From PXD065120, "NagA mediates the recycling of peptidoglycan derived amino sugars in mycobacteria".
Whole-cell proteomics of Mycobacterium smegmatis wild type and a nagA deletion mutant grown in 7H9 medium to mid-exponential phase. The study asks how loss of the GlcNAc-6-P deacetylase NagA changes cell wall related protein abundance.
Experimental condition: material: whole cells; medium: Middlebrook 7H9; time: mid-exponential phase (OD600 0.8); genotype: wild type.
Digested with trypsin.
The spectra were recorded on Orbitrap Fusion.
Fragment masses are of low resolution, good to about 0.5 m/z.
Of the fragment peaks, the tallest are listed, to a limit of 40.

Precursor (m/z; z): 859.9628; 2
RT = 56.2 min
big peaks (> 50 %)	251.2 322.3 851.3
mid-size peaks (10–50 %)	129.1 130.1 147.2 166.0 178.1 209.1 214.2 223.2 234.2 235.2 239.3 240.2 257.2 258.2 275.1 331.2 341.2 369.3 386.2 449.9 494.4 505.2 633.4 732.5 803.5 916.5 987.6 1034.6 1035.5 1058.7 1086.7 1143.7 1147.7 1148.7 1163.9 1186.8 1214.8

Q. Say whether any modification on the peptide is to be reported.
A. No reportable modification.

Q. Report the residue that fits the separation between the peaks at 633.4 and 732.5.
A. Gap: 99.1 | Match: valine (V) | Residue mass: 99.1

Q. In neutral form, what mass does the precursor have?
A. 1717.911 Da, the result of (m/z minus 1.00728) times 2.

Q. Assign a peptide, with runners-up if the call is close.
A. RGFNIQSLAVGATEQK (0.99)

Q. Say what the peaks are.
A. 129.1 is a1 or y1-18, 147.2 is y1, 214.2 is b2, 257.2 is y2-18, 258.2 is y2-17, 275.1 is y2, 386.2 is y3-18, 449.9 is y9-18^2+ or b8-18^2+, 494.4 is b9^2+, 505.2 is y4, 633.4 is y6, 732.5 is y7, 803.5 is b7 or y8, 851.3 is precursor-18^2+, 916.5 is y9 or b8, 987.6 is b9, 1058.7 is a10, 1086.7 is b10, 1143.7 is b11, 1214.8 is b12

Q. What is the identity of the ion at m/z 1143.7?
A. At m/z 1143.7 the ion is b11, which denotes the first 11 residues (RGFNIQSLAVG), charge 1+.

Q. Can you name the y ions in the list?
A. y1, y2, y4, y6 and y7.

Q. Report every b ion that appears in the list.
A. b2, b9, b10, b11 and b12.

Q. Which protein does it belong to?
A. Acetolactate synthase small subunit (ilvH, A0QUX7), residues 31 to 46.